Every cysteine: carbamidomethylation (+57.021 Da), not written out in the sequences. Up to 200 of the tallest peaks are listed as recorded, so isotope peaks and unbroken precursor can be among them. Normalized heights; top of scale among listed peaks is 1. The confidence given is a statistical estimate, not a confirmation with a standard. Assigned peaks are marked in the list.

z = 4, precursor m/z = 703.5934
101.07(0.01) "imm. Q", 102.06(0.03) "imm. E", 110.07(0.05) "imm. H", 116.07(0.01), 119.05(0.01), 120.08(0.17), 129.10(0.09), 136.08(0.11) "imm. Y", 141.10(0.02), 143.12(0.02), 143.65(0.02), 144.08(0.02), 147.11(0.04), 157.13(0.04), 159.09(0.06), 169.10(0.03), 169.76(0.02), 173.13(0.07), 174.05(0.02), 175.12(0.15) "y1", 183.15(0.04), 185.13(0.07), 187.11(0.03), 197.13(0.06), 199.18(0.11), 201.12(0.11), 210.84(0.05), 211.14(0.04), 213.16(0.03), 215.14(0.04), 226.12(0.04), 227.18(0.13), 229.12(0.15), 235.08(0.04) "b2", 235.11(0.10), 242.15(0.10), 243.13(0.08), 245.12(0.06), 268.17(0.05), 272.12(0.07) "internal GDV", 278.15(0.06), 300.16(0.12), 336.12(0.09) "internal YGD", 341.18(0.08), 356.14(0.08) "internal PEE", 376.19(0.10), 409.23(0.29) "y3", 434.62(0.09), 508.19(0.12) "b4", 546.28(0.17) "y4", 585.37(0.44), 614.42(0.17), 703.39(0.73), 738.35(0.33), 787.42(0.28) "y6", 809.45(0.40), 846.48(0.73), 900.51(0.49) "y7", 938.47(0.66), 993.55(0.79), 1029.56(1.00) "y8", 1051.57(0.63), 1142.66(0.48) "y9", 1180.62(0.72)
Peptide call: SM(ox)LCTPEEASLYGDVLELLQHPHR
Assignment confidence: highly likely, 90%
PTMs: oxidation on M2 | Precursor mass error: +2.8 ppm | Explained intensity: 30% | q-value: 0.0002 | From protein: Protein HGH1 C-terminal domain-containing protein (TGVEG_222192, V4ZCK1) | Location: 4-27 | Taxon: Toxoplasma gondii

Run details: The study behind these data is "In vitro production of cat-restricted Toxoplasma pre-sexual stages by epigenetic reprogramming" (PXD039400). Species in the dataset: Homo sapiens and Toxoplasma gondii RH. Experimental condition: strain: RH AP2XII-1 mAID / AP2XI-2 mAID; material: infected human foreskin fibroblast cells; genotype: AP2XII-1 and AP2XI-2 conditional double knockdown (auxin-inducible degron); treatment: indole-3-acetic acid (AP2 depletion); time: 48 h; medium: DMEM with 10% fetal bovine serum. The sample was digested using trypsin. Instrument: Q Exactive HF.